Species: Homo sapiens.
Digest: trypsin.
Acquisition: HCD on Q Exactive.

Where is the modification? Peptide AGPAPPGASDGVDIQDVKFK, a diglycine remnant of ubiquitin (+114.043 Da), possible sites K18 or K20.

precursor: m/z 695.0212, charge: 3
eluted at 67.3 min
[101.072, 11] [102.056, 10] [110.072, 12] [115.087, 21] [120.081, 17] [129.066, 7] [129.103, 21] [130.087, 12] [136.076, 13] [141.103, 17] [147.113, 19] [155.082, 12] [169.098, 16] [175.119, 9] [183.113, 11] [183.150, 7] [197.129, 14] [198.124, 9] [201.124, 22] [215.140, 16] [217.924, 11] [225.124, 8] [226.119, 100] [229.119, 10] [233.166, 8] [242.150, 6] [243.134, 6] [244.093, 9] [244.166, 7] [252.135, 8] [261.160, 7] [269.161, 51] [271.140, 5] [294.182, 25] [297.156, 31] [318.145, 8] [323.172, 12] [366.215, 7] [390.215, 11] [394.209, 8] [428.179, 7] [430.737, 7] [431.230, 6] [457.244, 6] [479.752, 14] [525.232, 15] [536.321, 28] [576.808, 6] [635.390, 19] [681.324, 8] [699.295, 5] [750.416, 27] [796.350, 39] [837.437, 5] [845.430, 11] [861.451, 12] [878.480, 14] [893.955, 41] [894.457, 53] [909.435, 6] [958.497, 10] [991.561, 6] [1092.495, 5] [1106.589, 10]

The modified site is K18, giving AGPAPPGASDGVDIQDVK[GG]FK. The ions y1 at 147.113 and y2 at 294.182 fit K18 and not K20.

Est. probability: 99%
Annotated peaks:
a2	101.072
immonium F	120.081
b2	129.066
y1-H2O	129.103
y1-NH3	130.087
int PA-CO	141.103
y1	147.113
int GP	155.082
int PA	169.098
a3	198.124
int DI-CO	201.124
b3	226.119
int DI	229.119
int IQ	242.150
int QD	244.093
int PPG	252.135
a4	269.161
y2	294.182
b4	297.156
int GPAP	323.172
a5	366.215
int K[GG]F	390.215
b5	394.209
int PGASD	428.179
y6-H2O^2+	430.737
y6-NH3^2+	431.230
int DVK[GG]	457.244
int PPGASD	525.232
y3	536.321
y4	635.390
y5	750.416
y15^2+	845.430
y6-NH3	861.451
y6	878.480
y16^2+	893.955
y16^2+ isotope	894.457
y7	991.561
b13	1092.495
y8	1106.589